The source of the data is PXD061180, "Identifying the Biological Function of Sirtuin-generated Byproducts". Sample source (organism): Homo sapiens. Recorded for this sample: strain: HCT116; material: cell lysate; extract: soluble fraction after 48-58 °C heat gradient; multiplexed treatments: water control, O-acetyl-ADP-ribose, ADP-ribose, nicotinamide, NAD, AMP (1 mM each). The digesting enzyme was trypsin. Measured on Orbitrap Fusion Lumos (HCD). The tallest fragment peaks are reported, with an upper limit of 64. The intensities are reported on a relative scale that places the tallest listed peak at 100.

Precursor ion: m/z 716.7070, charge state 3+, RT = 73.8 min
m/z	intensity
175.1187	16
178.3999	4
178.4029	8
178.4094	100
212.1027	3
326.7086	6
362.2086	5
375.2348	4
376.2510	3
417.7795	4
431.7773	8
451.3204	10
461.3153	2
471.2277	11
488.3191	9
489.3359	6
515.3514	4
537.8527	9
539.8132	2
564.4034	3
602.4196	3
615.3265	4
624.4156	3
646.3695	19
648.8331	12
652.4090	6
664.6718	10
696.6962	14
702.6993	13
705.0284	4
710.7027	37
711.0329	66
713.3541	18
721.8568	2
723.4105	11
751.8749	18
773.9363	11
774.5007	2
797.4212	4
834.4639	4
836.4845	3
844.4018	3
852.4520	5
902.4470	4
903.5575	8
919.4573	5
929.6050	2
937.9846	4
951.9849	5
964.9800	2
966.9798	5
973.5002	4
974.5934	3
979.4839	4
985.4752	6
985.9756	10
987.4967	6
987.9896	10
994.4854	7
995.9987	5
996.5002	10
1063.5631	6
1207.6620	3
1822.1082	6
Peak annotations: y1 175.12, y6 646.37, y9^2 471.23, y12^2 648.83, y13^2 713.35, y15^2 844.40, b1 461.32, b3 723.41, b3^2 362.21, b4 852.45, b6^2 539.81, b7 1207.66, b10^2 751.87, b13^2 902.45, b14^2 951.98, b15^2 987.50, p-H2O^3 710.70, p-NH3^3 711.03, b15^2 M+1 987.99
Top hit: [+304.2071]-RFDEILEASDGIMVAR with a sodium ion in place of a proton (+21.982 Da); the site is not settled [0.90]
Source protein: Pyruvate kinase PKM (PKM, P14618) | Protein's organism: Homo sapiens | Precursor neutral mass: 2147.099 Da